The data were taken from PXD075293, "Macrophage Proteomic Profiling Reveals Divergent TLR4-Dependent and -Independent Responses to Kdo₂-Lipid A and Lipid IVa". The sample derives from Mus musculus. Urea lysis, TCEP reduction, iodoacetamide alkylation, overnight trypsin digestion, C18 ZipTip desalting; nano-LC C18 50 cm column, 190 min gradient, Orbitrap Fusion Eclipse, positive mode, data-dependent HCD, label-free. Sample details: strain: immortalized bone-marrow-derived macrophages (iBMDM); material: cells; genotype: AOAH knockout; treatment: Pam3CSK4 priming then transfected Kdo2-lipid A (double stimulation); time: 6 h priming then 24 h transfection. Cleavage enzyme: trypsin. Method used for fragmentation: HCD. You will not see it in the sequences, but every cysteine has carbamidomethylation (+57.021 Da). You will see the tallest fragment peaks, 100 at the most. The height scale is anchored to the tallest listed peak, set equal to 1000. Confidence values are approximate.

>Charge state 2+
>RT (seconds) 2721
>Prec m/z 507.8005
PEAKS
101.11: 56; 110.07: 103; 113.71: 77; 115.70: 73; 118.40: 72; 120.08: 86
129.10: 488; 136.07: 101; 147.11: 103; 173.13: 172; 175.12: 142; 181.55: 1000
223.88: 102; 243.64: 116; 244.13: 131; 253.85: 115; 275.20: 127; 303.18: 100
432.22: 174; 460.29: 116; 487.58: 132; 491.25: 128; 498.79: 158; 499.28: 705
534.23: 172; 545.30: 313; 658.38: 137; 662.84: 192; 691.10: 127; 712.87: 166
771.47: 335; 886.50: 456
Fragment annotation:
ion	m/z
a(1)	101.11
y(1)	175.12
b(2)	244.13
y(2)	303.18
y(3)	432.22
parent-H2O++	498.79
parent-NH3++	499.28
y(4)	545.30
y(5)	658.38
y(6)	771.47
y(7)	886.50
Candidate: KDLIIEQR (0.99)
PTMs: none | Elemental formula: C44H79N13O14 | Precursor error: -0.5 ppm | Explained intensity: 42% | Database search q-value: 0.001 | Specificity: one end was not made by the enzyme | Order not shown by the fragments: none